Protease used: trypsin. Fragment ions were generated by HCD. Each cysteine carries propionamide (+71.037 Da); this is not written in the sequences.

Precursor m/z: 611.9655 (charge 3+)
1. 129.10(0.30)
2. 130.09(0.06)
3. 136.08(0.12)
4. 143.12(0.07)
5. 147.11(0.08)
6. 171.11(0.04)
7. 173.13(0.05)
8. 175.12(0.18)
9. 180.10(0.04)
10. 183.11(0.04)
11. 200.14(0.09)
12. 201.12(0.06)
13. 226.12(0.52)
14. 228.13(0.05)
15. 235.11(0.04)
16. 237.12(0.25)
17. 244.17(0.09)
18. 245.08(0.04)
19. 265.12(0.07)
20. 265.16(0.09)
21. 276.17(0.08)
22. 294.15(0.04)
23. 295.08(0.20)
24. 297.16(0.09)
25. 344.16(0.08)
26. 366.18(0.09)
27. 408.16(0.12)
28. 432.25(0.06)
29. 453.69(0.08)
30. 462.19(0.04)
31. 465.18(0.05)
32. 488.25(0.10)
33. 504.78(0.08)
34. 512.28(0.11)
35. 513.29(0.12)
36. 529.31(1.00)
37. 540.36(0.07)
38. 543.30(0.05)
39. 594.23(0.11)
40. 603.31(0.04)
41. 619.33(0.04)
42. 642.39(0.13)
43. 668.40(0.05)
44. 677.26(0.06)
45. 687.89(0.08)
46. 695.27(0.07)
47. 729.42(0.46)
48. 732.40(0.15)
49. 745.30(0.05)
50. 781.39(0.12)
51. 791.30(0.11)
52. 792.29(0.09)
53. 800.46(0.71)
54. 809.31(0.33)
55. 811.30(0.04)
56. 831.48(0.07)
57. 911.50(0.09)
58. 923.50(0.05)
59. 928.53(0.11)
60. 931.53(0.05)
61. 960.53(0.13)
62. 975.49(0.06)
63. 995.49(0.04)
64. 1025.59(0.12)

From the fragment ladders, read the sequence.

Precursor at m/z 611.9655 and 3+, hence neutral mass 1832.875 Da.

y series, C-terminal end first, starting from the mass of water plus a proton (19.018):
y1 175.12: +156.10 = R
y 432.25: +257.13 = a mass that would fit A + W, or E + K, or R + T
y 529.31: +97.06 = P
y 642.39: +113.08 = L/I
y 729.42: +87.03 = S
y 800.46: +71.04 = A
y 928.53: +128.07 = Q
Whole peptide (MH+) minus the last y ion: 905.35 = a gap that this step does not resolve

b ions, from the N-terminus, starting at a proton (1.007):
b2 295.08: +294.07 = maybe M(+15.99) + M(+15.99)
b3 408.16: +113.08 = L/I
b4 465.18: +57.02 = G
b5 594.23: +129.05 = E
b6 695.27: +101.04 = T
b7 809.31: +114.04 = N

Between the cleavages of b 809.31 and y 928.53, by the precursor mass: 97.05 = P

Reading, N- to C-terminus: <gap 294.07>LGETNPQASLP<gap 257.13>R (unresolved stretches are given as masses). Read L as L or I.

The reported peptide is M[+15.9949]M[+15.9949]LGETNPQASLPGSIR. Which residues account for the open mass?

The gap of 294.07 is M[+15.9949]M[+15.9949], calculated 294.071.
The gap of 257.13 is GSI, calculated 257.138.
Its calculated mass is 1832.876 Da, and the precursor gives 1832.875.

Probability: 0.99
Fragment ions:
mz,ion
143.12,LG-CO internal
171.11,LG internal
173.13,SL-CO internal
175.12,y1
183.11,SL-H2O internal
201.12,SL internal
226.12,PQ internal
265.16,y5^2+
295.08,b2
297.16,PQA internal
344.16,b3-CH4SO
408.16,b3
432.25,y4
465.18,b4
504.78,y10-NH3^2+
512.28,y5-NH3
513.29,y10^2+
529.31,y5
594.23,b5
642.39,y6
677.26,b6-H2O
695.27,b6
729.42,y7
791.30,b7-H2O
792.29,b7-NH3
800.46,y8
809.31,b7
911.50,y9-NH3
928.53,y9